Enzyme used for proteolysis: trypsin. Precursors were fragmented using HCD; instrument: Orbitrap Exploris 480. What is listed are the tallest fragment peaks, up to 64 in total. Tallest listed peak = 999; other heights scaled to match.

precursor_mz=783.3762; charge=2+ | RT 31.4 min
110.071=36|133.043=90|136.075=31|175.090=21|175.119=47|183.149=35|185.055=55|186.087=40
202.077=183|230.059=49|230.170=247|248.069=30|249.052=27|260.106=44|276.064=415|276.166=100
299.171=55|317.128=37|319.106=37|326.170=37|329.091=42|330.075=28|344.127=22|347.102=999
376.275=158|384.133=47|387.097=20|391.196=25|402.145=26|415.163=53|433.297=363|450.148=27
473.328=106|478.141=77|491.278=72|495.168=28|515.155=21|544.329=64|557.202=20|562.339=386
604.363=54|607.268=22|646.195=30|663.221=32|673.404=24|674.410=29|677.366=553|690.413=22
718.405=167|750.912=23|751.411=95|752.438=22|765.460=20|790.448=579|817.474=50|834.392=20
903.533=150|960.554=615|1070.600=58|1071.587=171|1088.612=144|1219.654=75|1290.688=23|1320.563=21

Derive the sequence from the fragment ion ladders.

Precursor record: m/z 783.3762 | charge 2+ | neutral mass 1564.738 Da.

Reading the y ions from the C-terminus, with water plus a proton (19.018) as the start:
y1 376.275: +357.257 = K(+229.16)
y2 433.297: +57.022 = G
y3 562.339: +129.042 = E
y4 677.366: +115.027 = D
y5 790.448: +113.082 = L/I
y6 903.533: +113.085 = L/I
y7 960.554: +57.021 = G
y8 1088.612: +128.058 = Q
y9 1219.654: +131.042 = M
y10 1290.688: +71.034 = A
Remaining mass between the last y ion and MH+: 275.06 = maybe C(+57.02) + D; order not shown

The b ions, taken from the N-terminus, build up from a proton (1.007):
b2 276.064: +275.057 = maybe C(+57.02) + D; order not shown
b3 347.102: +71.038 = A
b4 478.141: +131.039 = M
b6 663.221: +185.080 = maybe A + N, or G + Q; order not shown

So far the sequence reads <gap 275.057>AMQGLLDEGK[+229.1629], with masses in place of the unread parts. L stands for leucine or isoleucine, which have the same mass.

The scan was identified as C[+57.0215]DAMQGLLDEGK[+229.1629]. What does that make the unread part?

Gap 275.057 -> C[+57.0215]D (275.058)
Peptide mass: 1564.743 Da (calculated).

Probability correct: 0.99
Ion assignments: a1 = 133.043, internal QG = 186.087, cleaved tag = 230.170, a2 = 248.069, internal MQ = 260.106, b2 = 276.064, internal QGL = 299.171, internal MQG = 317.128, a3 = 319.106, b3-18 = 329.091, b3 = 347.102, y1 = 376.275, y2 = 433.297, a4 = 450.148, b4 = 478.141, y3-18 = 544.329, y3 = 562.339, b6-17 = 646.195, b6 = 663.221, y4 = 677.366, y5 = 790.448, y6 = 903.533, y7 = 960.554, y8-18 = 1070.600, y8-17 = 1071.587, y8 = 1088.612, y9 = 1219.654, y10 = 1290.688